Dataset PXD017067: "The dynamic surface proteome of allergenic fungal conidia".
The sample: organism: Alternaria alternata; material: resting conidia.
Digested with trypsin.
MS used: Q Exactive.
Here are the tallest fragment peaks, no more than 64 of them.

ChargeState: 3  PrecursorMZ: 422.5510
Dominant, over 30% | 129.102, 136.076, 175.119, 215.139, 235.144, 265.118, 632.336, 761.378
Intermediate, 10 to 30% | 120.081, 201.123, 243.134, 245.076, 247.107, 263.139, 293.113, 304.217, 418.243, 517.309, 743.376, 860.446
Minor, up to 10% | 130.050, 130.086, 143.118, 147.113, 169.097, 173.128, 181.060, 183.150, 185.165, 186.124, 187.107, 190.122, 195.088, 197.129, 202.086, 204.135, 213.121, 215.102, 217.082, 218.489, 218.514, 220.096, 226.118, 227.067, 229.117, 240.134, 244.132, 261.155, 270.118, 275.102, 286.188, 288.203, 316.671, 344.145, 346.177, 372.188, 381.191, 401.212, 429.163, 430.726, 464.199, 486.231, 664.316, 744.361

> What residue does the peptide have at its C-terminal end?
Arginine, written R.

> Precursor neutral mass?
By the relation M = (m/z − 1.00728) × 3, M is 1264.631 Da.

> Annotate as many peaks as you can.
136.076 is Imm-Y; 235.144 is int. YV-CO; 761.378 is y6; 215.139 is a2; 175.119 is y1; 265.118 is int. EY-CO; 632.336 is y5; 517.309 is y4; 860.446 is y7; 243.134 is b2; 201.123 is int. VE-CO; 293.113 is int. EY; 245.076 is int. ED; 418.243 is y3; 263.139 is int. YV; 372.188 is y6-H2O++; 229.117 is int. VE; 286.188 is y2-NH3; 187.107 is int. DV-CO; 275.102 is int. EY-H2O; 217.082 is int. ED-CO; 430.726 is y7++; 344.145 is int. VED; 401.212 is y3-NH3; 215.102 is int. DV; 316.671 is y5++; 227.067 is int. ED-H2O; 381.191 is y6++

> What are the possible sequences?
IEYVEDVDKR (99%)

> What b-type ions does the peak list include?
b2.

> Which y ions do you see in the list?
y1, y3, y4, y5, y6 and y7.

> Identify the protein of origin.
ATP-dependent RNA helicase DED1 (CC77DRAFT_1083510, A0A177D2G0, Alternaria alternata), residues 427 to 436 (other genes whose proteins hold it: 1).